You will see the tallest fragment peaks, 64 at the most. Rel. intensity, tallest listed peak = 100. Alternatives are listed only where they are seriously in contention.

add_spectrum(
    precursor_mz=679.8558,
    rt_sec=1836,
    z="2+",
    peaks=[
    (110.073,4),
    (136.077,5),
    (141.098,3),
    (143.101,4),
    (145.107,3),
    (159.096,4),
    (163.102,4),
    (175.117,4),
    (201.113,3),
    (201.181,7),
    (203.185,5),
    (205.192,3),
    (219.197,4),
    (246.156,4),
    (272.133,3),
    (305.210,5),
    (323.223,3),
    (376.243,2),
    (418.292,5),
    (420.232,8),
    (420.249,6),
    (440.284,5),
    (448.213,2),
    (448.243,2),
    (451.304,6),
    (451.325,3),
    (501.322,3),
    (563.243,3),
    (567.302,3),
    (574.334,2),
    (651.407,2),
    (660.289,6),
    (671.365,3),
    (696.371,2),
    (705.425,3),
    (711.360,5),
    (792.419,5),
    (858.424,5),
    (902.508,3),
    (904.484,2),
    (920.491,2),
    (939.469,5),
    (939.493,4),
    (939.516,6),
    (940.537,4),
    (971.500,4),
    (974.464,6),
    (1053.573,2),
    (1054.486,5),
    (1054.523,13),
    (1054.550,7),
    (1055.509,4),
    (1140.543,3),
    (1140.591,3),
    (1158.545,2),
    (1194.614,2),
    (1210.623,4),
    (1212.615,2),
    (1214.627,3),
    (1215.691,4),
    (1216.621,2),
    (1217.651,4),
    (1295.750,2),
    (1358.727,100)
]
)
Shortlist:
- [iTRAQ8plex]-DFSGFIVNR: 90%
Modified residues: an iTRAQ 8-plex tag on the N-terminus
Calculated monoisotopic mass: 1357.7297 Da
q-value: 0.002
Neutral mass: 1357.697 Da
Residues the ladder does not order: S3-G4, V7-N8
Interpreted peaks:
mz,ion
175.117,y1
272.133,y2-NH3
305.210,tag ion
420.232,b1
567.302,b2
671.365,parent-NH3++
711.360,b4
792.419,y7
858.424,b5
939.493,y8
971.500,b6
1358.727,parent

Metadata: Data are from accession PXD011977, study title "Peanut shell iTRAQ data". The sample material stems from Arachis hypogaea. Sample conditions: run type: fraction series; material: shell; extract: high-pH reversed-phase peptide fraction; itraq channels: mixed treatment conditions. Peptides were generated by digestion with trypsin. The instrument was TripleTOF 5600.